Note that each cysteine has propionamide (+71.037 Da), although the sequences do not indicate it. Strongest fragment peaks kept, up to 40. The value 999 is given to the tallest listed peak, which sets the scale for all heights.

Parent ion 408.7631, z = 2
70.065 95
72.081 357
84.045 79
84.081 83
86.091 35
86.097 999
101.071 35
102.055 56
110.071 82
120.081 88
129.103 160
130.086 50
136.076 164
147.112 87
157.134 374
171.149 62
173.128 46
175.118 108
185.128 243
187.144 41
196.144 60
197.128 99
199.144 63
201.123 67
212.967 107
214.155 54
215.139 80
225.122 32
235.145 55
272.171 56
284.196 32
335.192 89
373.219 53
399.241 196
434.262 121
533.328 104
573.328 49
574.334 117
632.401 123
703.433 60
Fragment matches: {"y1 +K": 147.11, "y3 +ST": 335.19, "y4 +V": 434.26, "y5 +V": 533.33, "y6 +V": 632.40, "y7 +A": 703.43, "b2 +LA": 185.13, "b3 +V": 284.20, "y1-H2O": 129.10, "y1-NH3": 130.09, "a2": 157.13, "VV-CO internal": 171.15, "VV internal": 199.14, "immonium V": 72.08, "immonium K-NH3": 84.08, "immonium L/I": 86.10}
Proposed sequence: LAVVVSTK
Estimated confidence: 99%
Modifications: none
Chemical formula: C37H69N9O11
Precursor error: -0.0 ppm
Backbone bonds with an ion: 6 of 7
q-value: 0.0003
Taxon: Bos taurus

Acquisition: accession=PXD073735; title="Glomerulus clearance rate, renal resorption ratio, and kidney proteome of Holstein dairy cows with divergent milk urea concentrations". Taxon: Bos taurus. Protease used: trypsin. Measured on Q Exactive HF.